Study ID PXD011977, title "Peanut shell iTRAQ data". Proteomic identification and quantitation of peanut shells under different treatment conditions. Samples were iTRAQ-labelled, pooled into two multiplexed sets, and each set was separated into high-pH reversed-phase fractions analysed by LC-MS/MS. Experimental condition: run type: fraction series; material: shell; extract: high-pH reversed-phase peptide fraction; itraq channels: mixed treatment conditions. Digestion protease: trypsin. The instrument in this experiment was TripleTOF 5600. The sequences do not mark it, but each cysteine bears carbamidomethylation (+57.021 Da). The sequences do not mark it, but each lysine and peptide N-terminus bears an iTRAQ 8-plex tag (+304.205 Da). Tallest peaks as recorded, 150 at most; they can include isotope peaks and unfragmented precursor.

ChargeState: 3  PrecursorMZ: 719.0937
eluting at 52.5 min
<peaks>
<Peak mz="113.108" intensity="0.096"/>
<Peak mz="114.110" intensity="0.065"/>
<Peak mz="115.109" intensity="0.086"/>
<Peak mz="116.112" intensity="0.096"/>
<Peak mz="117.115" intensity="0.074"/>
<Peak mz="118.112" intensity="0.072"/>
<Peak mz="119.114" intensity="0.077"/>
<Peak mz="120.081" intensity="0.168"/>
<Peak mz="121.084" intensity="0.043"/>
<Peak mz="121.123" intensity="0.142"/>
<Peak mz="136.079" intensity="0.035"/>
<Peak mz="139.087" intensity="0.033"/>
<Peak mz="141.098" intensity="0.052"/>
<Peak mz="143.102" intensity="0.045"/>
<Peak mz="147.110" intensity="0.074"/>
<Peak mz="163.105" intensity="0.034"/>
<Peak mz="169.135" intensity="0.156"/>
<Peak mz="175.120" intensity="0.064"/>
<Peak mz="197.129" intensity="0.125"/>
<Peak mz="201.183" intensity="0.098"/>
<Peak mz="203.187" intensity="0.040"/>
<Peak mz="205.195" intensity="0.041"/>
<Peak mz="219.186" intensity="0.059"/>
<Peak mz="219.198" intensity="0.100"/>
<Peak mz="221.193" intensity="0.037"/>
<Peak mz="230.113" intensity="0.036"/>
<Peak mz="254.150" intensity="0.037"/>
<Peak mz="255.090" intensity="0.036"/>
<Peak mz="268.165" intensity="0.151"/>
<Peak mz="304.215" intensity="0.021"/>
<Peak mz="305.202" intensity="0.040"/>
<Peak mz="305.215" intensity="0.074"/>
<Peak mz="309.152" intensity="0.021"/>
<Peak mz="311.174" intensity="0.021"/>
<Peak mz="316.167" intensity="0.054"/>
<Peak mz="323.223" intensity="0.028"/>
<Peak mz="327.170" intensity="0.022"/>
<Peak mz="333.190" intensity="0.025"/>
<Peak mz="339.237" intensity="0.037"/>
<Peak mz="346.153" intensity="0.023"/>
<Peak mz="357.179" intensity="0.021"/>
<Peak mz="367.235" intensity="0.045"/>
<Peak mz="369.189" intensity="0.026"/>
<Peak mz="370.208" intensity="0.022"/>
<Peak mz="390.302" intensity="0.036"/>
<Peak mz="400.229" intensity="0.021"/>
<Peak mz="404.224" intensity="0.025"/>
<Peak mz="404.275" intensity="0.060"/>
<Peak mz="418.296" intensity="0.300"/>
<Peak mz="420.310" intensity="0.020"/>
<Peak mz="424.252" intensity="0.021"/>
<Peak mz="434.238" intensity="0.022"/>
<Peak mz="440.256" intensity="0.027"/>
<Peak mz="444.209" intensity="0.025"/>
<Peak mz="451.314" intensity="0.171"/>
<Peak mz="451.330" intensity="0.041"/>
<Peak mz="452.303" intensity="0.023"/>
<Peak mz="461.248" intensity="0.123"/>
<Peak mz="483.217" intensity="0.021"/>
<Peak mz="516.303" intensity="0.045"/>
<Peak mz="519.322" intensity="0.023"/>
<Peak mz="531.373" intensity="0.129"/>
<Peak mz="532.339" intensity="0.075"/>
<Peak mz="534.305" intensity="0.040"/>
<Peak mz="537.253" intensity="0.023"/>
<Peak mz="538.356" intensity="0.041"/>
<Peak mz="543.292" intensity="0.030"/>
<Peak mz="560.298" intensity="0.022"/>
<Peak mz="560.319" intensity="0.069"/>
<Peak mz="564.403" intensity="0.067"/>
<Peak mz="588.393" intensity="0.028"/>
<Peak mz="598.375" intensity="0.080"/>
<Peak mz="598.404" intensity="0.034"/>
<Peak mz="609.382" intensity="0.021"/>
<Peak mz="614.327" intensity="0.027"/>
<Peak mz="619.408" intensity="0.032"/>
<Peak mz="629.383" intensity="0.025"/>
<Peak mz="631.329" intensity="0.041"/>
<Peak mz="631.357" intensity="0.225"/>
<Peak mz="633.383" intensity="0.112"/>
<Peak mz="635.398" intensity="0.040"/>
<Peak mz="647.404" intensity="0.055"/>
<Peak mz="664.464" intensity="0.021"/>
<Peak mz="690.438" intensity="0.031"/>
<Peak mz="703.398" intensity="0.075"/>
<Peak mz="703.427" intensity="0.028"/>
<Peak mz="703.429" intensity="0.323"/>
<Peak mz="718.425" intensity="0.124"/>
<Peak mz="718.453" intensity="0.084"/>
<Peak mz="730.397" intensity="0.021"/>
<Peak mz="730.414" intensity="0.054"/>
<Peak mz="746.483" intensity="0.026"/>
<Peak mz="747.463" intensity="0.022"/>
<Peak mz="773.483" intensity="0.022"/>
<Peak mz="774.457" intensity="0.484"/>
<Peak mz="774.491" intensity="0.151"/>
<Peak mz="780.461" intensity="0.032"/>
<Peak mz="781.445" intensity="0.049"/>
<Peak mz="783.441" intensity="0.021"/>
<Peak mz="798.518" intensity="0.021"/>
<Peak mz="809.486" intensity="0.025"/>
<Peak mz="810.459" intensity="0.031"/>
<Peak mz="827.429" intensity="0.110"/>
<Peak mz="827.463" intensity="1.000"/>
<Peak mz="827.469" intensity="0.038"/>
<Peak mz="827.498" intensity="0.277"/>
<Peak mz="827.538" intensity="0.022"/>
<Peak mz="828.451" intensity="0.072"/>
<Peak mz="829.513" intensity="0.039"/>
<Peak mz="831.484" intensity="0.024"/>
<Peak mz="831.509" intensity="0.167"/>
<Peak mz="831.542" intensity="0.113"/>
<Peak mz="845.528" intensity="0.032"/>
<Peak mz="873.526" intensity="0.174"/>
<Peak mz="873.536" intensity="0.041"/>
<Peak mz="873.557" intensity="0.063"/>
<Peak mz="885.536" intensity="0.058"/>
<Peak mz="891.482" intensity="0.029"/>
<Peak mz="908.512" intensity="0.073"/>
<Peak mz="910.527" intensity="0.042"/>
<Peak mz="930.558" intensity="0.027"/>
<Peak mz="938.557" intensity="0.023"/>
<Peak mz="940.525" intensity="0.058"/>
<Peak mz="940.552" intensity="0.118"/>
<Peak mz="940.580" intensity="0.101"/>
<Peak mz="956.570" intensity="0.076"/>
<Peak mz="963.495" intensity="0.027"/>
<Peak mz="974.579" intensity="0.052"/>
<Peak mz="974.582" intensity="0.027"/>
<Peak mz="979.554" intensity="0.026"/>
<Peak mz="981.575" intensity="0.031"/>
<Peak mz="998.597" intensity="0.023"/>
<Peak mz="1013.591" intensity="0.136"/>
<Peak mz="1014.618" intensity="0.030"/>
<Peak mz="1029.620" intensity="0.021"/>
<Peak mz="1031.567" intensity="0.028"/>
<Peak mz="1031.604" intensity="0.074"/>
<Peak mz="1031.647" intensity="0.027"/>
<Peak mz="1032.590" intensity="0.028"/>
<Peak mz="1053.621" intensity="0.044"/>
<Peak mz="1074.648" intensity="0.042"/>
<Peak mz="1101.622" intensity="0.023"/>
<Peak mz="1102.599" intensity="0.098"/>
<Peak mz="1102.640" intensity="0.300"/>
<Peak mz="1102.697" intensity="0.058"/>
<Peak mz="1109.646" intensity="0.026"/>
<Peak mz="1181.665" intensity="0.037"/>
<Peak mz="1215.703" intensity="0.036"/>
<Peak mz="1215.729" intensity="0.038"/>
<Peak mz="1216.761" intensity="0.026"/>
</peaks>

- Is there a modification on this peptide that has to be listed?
  No modifications to list.

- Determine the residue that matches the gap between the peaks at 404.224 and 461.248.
  Gap 57.024: glycine (G), residue mass 57.021.

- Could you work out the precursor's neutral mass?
  It is 2154.259 Da, since (m/z − 1.00728) × 3 gives that value.

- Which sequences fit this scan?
  ILGDAVTGAIIPVAVGATGR 0.99

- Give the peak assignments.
  reporter ion	113.108
reporter ion	114.110
reporter ion	115.109
reporter ion	116.112
reporter ion	117.115
reporter ion	118.112
reporter ion	119.114
y1	175.120
internal TGA	230.113
internal PVA	268.165
cleaved tag	305.215
y3-NH3	316.167
y3	333.190
internal LGDA	357.179
internal PVAV	367.235
a1	390.302
y4	404.224
b1	418.296
internal PVAVG	424.252
y5	461.248
b2	531.373
y6-NH3	543.292
y6	560.319
b3	588.393
y7-NH3	614.327
y7	631.357
b4	703.429
y8	730.414
b5	774.457
y9-NH3	810.459
y9	827.469
b6	873.536
y10	940.552
b7-H2O	956.570
b7	974.582
b8-H2O	1013.591
b8	1031.604
y11	1053.621
a9	1074.648
b9	1102.640
b10	1215.729
Probably co-isolated: LTNFQAQFSFVIK, charge 3, m/z 717.75; its peaks: y2 564.403, b3 633.383, b4 780.461, b5 908.512, b6 979.554